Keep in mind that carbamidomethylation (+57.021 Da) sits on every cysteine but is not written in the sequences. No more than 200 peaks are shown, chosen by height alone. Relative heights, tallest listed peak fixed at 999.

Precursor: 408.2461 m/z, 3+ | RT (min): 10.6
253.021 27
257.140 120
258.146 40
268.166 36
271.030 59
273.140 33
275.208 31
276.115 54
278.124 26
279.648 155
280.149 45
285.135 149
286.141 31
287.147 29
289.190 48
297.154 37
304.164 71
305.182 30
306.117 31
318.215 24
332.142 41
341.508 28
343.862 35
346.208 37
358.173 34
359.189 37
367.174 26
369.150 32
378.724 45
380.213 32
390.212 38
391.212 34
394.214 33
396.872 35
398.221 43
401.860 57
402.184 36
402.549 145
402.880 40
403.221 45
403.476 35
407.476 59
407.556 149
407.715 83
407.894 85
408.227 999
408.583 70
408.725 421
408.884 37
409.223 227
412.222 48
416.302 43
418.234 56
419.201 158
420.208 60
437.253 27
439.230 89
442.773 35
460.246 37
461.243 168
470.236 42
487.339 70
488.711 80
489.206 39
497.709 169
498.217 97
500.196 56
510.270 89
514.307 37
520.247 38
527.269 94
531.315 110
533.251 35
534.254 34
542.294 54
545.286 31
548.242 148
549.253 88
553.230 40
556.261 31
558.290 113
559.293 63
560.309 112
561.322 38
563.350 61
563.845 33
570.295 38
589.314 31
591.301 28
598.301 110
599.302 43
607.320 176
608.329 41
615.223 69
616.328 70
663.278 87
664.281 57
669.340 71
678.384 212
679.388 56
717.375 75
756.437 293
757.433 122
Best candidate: PVAAKPVVSQAR (98%)
PTMs: none; Theoretical neutral mass: 1221.7194 Da; Precursor error: -2.4 ppm; Backbone bonds with an ion: 6 of 11; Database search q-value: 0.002; Source protein: Vegetative protein (MXAN_7355, Q1CVW0); Protein's organism: Myxococcus xanthus; Neutral mass: 1221.716 Da
Peak labels:
461.243: y4
560.309: y5
756.437: y7
378.724: y7(2+)
442.773: y8(2+)
563.350: y11(2+)
268.166: b3
542.294: y5-18

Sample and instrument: Sample organism: Myxococcus xanthus DK 1622. Sample details: strain: DK1622 background; material: cells. Digestion enzyme: trypsin. Recorded with HCD fragmentation (instrument: Orbitrap Exploris 480).